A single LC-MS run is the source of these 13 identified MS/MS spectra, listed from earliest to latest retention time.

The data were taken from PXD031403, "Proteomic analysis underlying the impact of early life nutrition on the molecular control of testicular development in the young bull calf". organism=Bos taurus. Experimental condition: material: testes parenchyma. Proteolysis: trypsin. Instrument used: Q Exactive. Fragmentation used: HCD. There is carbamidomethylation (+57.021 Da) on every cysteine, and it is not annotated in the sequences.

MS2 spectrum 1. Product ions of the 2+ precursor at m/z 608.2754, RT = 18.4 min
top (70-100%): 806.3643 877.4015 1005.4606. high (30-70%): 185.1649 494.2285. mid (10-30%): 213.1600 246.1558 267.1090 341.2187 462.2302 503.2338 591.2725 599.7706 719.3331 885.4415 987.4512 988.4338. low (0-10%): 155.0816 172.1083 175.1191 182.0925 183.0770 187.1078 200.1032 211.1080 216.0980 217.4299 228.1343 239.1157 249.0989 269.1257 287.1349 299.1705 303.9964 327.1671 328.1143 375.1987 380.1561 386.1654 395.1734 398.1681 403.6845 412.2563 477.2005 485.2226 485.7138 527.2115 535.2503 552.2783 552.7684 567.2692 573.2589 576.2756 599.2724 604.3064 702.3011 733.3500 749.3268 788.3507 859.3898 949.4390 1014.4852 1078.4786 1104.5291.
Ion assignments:
y1	175.1191
y7	749.3268
y9	949.4390
y10	1078.4786
b2	267.1090
y2-NH3	287.1349
y9-CH4SO	885.4415
y10-CH4SO	1014.4852
b2-H2O	249.0989
a2	239.1157
p-CH4SO++	576.2756
p-H2O++	599.2724
p-NH3++	599.7706
Possible identities:
- HESLGSPM(ox)GER | 0.90
Cleavages seen: 4 of 10
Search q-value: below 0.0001
Source protein: Starch-binding domain-containing protein 1 (STBD1, E1BAJ4)
Protein's organism: Bos taurus
Order not shown by the fragments: S3-L4, G5-E10

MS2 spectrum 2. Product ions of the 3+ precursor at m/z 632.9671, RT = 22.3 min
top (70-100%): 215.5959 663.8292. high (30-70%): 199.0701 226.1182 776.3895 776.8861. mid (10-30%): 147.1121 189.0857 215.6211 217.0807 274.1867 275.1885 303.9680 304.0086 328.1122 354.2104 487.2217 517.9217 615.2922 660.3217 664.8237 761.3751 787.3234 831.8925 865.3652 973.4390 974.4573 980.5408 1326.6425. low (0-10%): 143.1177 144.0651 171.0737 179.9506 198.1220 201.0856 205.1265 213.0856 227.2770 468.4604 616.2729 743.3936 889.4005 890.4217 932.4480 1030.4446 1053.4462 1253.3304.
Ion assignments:
y1	147.1121
y6	660.3217
y7	761.3751
y9	973.4390
y9++	487.2217
y11++	615.2922
y12	1326.6425
y12++	663.8292
y14++	776.3895
y14+++	517.9217
b2	217.0807
y15-H2O++	831.8925
b2-H2O	199.0701
b3-H2O	328.1122
a2	189.0857
internal PQK	354.2104
y14++ isotope	776.8861
Possible identities:
- DTEPQPQKPDTPESAEK | 0.99
Cleavages seen: 8 of 16
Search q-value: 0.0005
Source protein: Protein phosphatase 1 regulatory subunit 18 (PPP1R18, A0AAF6DLE0)
Protein's organism: Bos taurus
Order not shown by the fragments: D1-T2, P4-Q5, Q7-K8, P9-D10, P12-E16

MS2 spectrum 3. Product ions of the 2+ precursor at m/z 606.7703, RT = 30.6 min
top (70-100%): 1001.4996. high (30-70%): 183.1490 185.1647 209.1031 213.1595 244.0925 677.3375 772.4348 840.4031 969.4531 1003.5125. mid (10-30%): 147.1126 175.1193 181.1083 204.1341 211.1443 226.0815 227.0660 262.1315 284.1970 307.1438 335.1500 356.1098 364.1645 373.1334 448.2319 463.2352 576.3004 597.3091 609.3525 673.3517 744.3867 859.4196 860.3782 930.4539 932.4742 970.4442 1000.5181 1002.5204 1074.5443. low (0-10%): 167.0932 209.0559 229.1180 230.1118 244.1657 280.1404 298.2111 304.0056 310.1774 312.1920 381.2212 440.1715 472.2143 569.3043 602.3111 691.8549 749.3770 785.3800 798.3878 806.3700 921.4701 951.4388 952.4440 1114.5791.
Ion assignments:
y1	175.1193
y2	335.1500
y3	448.2319
y4	576.3004
y5	677.3375
y6	840.4031
y7	969.4531
b2	244.0925
b3	373.1334
y4-NH3++	280.1404
y7-H2O	951.4388
b2-H2O	226.0815
b2-NH3	227.0660
b3-NH3	356.1098
b7-H2O	860.3782
y7-H2O isotope	952.4440
Possible identities:
- DQEYTQICR | 0.99
Cleavages seen: 7 of 8
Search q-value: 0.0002
Source protein: E3 ubiquitin-protein ligase RNF213 (LOC509283, A0A3Q1LV49)
Protein's organism: Bos taurus
Order not shown by the fragments: D1-Q2
Likely interfering peptide: VLAADAAEQTPK [z=2] - y1 147.1126, b2 213.1595, y2 244.1657, b3 284.1970, y5 602.3111, y6 673.3517, y7 744.3867, y8 859.4196, y9 930.4539, y11 1114.5791

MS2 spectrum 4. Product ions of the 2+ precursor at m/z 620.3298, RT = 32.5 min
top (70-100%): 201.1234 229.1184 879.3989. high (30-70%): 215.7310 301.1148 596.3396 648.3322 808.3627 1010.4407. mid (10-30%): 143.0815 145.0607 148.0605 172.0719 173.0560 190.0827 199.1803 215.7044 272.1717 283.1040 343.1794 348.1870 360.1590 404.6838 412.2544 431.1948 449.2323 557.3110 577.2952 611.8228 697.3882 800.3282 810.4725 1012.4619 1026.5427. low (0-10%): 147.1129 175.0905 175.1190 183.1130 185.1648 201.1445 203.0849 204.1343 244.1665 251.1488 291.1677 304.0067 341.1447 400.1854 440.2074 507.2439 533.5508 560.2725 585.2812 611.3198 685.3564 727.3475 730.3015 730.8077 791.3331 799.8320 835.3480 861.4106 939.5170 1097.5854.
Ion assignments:
y1	147.1129
y2	244.1665
y4	412.2544
y6	596.3396
y7	697.3882
y8	810.4725
y9	939.5170
y10	1026.5427
y11	1097.5854
b2	143.0815
p-NH3++	611.8228
Possible identities:
- AAASELTPSPAPK | 0.90
Cleavages seen: 9 of 12
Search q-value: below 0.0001
Source protein: 28S rRNA (cytosine-C(5))-methyltransferase (NSUN5, A6QQR1)
Protein's organism: Bos taurus
Order not shown by the fragments: P8-S9, P10-A11

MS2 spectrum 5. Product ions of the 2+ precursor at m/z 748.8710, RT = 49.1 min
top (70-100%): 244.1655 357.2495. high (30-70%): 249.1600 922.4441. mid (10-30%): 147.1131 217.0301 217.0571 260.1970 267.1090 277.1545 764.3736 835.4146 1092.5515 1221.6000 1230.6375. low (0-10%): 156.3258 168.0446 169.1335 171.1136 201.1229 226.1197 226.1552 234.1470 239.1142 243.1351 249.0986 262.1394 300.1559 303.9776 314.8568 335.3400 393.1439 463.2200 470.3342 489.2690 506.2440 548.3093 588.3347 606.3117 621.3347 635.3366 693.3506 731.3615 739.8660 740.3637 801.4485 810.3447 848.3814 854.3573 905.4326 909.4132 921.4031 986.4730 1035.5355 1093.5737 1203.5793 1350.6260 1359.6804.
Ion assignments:
y1	147.1131
y2	260.1970
y4	489.2690
y5	588.3347
y7	801.4485
y11	1230.6375
y12	1359.6804
b2	267.1090
b7	810.3447
b8	909.4132
b12	1350.6260
b2-H2O	249.0986
a2	239.1142
p-H2O++	739.8660
p-NH3++	740.3637
Possible identities:
- HESQVDNVVNDLK | 0.99
Cleavages seen: 8 of 12
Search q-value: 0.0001
Source protein: Receptor expression-enhancing protein 5 (REEP5, Q29RM3)
Protein's organism: Bos taurus
Order not shown by the fragments: S3-D6, N10-D11

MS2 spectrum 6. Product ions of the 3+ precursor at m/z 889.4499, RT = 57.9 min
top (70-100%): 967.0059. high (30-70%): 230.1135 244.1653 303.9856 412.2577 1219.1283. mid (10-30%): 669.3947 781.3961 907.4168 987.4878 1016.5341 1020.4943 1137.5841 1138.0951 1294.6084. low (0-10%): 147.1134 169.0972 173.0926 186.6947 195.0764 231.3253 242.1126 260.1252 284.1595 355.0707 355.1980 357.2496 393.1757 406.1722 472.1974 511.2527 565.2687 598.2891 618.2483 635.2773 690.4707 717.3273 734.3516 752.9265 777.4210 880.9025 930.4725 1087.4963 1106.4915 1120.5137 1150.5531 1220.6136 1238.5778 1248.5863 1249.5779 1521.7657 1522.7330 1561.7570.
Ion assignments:
y1	147.1134
y4	412.2577
y14++	752.9265
y18++	967.0059
y19++	1016.5341
y21++	1137.5841
y22++	1219.1283
b2	230.1135
b3	393.1757
b5	635.2773
b6	734.3516
b5-NH3	618.2483
b6-NH3	717.3273
internal AP	169.0972
internal VPS	284.1595
internal QYN	406.1722
internal PQSPT	511.2527
y21++ isotope	1138.0951
Possible identities:
- TQYNQVPSEDLERAPQSPTLPPAK | 0.90
Cleavages seen: 7 of 23
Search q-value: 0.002
Source protein: Coxsackievirus and adenovirus receptor homolog (CXADR, Q8WMV3)
Protein's organism: Bos taurus
Order not shown by the fragments: T1-Q2, N4-Q5, P7-D10, L11-L20, P21-A23
Likely interfering peptide: TASISSSPSEGTPAVGSYGCTPQSLPK [z=3] - b2 173.0926, y2 244.1653, b3 260.1252, y3 357.2496, y6 669.3947, y8 930.4725, y9 987.4878, y10 1150.5531, y12 1294.6084

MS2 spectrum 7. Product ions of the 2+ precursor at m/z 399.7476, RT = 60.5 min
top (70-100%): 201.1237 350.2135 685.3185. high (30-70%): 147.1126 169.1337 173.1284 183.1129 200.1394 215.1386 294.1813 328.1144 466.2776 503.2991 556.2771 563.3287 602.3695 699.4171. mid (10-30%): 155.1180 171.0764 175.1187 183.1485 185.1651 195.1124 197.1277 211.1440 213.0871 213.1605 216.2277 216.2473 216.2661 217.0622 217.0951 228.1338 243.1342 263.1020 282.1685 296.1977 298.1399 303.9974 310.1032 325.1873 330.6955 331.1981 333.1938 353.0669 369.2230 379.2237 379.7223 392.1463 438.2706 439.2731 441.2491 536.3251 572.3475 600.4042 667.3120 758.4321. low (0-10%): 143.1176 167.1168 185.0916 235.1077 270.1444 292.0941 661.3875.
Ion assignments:
y1	147.1126
y2	333.1938
y4	503.2991
y5	602.3695
y6	699.4171
y6++	350.2135
b2	197.1277
b3	296.1977
a2	169.1337
Possible identities:
- VPVGLWK | 0.90
Cleavages seen: 5 of 6
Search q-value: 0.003
Source protein: Large ribosomal subunit protein bL28m (MRPL28, Q2HJJ1)
Protein's organism: Bos taurus
Order not shown by the fragments: G4-L5

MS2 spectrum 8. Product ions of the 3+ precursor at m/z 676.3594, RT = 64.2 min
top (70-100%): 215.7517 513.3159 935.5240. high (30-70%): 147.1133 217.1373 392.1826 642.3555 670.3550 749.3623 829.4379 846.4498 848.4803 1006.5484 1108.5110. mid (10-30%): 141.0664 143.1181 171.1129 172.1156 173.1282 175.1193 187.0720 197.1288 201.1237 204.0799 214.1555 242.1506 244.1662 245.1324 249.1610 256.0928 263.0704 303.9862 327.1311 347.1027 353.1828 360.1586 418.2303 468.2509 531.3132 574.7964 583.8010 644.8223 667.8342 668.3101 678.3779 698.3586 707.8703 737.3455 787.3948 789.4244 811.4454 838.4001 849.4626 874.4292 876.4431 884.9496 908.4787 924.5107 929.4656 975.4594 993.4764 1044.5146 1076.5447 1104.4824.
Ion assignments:
y1	147.1133
y6	737.3455
y7	838.4001
y8	975.4594
y12++	707.8703
y15++	829.4379
b2	242.1506
y16-NH3++	884.9496
b3-NH3	353.1828
b9-H2O	935.5240
a2	214.1555
p-H2O+++	670.3550
Possible identities:
- QLQGSVLQVVHTPENYSK | 0.90
Cleavages seen: 7 of 17
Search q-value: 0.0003
Source protein: CD48 molecule (CD48, Q2KHZ6)
Protein's organism: Bos taurus
Order not shown by the fragments: Q1-L2, G4-V6, L7-V10, P13-S17
Likely interfering peptide: GIAGRQDILDDSGYVSAYK [z=3] - b2 171.1129, b7 698.3586, b8 811.4454, y8 874.4292, y10 1104.4824

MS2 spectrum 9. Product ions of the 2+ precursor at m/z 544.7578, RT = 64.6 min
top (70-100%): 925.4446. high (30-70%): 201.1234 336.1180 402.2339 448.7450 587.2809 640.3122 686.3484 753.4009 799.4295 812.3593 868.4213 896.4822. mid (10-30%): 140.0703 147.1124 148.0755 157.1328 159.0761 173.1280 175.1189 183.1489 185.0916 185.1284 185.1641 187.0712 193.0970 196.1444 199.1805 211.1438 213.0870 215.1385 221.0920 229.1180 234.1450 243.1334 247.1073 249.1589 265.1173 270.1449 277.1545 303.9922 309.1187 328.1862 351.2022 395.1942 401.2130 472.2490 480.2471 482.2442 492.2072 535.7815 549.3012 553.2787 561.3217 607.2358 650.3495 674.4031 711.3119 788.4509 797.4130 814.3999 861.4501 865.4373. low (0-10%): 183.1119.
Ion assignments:
y1	147.1124
y3	351.2022
y4	482.2442
y5	553.2787
y6	640.3122
y7	753.4009
y8	868.4213
y9	925.4446
b2	221.0920
b3	336.1180
y2-NH3	277.1545
a2	193.0970
Possible identities:
- YGDLSAMGFK | 0.99
Cleavages seen: 8 of 9
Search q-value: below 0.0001
Source protein: Long-chain-fatty-acid--CoA ligase ACSBG1 (ACSBG1, Q2KHW5)
Protein's organism: Bos taurus
Order not shown by the fragments: G8-F9

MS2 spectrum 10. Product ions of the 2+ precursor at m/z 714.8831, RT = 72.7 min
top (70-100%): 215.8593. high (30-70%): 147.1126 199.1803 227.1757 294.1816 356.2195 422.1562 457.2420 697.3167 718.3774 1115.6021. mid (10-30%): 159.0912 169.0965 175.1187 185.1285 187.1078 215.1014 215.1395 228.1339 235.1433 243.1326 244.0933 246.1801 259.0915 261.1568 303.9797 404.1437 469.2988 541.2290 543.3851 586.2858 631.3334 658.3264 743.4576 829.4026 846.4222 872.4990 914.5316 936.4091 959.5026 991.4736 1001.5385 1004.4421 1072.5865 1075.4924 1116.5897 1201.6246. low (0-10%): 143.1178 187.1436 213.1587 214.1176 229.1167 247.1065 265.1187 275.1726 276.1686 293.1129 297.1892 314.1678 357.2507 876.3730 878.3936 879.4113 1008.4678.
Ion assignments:
y1	147.1126
y2	246.1801
y5	543.3851
y7	743.4576
y8	872.4990
y9	1001.5385
y10	1115.6021
b2	215.1014
b3	314.1678
a2	187.1078
Possible identities:
- VDVNEEAEALIVK | 0.99
Cleavages seen: 8 of 12
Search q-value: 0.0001
Source protein: Multidrug resistance-associated protein 1 (ABCC1, Q8HXQ5)
Protein's organism: Bos taurus
Order not shown by the fragments: V1-D2, A7-E8, A9-I11

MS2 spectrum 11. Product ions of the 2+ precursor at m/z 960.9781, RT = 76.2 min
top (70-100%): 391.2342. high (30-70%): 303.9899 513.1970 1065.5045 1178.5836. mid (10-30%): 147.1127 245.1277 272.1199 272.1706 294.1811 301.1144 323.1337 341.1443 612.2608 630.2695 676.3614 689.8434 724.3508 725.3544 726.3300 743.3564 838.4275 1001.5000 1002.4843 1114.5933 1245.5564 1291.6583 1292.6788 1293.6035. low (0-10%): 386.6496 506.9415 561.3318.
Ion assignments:
y1	147.1127
y2	294.1811
y3	391.2342
y5	561.3318
y10	1065.5045
y11	1178.5836
y12	1291.6583
b6	630.2695
b7	743.3564
y10-CH4SO	1001.5000
y11-CH4SO	1114.5933
b3-H2O	341.1443
b5-H2O	513.1970
b6-H2O	612.2608
b7-H2O	725.3544
b7-NH3	726.3300
b8-H2O	838.4275
internal PF	245.1277
internal QGD	301.1144
Possible identities:
- ETQGDVILGDM(ox)GQGIPFK | 0.90
Cleavages seen: 7 of 17
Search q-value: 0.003
Source protein: 18S rRNA (guanine-N(7))-methyltransferase (BUD23, Q58DP0)
Protein's organism: Bos taurus
Order not shown by the fragments: E1-V6, G9-Q13, G14-I15

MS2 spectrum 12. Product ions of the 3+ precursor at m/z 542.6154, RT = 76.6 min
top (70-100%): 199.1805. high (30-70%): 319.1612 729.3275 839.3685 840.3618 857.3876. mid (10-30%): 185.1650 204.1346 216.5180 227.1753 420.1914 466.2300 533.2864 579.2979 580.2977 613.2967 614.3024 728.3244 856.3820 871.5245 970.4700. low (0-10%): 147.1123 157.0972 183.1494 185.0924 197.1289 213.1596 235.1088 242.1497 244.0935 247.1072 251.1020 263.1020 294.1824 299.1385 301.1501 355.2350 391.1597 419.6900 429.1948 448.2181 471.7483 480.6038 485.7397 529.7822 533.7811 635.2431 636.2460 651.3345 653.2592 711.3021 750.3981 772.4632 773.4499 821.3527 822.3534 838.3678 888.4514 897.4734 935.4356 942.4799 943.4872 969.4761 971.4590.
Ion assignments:
y1	147.1123
y2	294.1824
y8	888.4514
y10++	529.7822
b2	242.1497
b11-H2O++	614.3024
Possible identities:
- QLYYAVEHLGASFK | 0.90
Cleavages seen: 5 of 13
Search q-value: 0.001
Source protein: procollagen-proline 3-dioxygenase (P3H3, A0AAA9T1J2)
Protein's organism: Bos taurus
Order not shown by the fragments: Q1-L2, A5-V6, E7-S12

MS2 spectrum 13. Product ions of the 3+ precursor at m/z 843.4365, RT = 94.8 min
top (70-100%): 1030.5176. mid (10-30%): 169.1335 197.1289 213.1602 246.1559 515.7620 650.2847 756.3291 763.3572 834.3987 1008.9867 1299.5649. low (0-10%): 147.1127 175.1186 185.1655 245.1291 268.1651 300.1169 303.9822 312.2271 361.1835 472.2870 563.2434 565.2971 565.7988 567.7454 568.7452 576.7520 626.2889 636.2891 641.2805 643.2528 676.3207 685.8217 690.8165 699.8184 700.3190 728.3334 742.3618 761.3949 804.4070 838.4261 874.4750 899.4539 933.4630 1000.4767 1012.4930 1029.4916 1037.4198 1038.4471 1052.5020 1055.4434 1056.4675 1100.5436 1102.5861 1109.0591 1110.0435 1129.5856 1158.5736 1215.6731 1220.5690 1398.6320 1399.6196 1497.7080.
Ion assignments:
y1	175.1186
y11	1220.5690
y18++	1008.9867
y19++	1052.5020
y20++	1109.0591
y21++	1158.5736
b2	213.1602
b3	312.2271
y2-NH3	245.1291
y18-NH3++	1000.4767
y20-NH3++	1100.5436
a2	185.1655
Possible identities:
- VLVLSPDTLQLEHTFSVGQDSSR | 0.90
Cleavages seen: 6 of 22
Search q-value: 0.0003
Source protein: Rho guanine nucleotide exchange factor 17 (ARHGEF17, E1BP14)
Protein's organism: Bos taurus
Order not shown by the fragments: V1-L2, P6-E12, H13-S22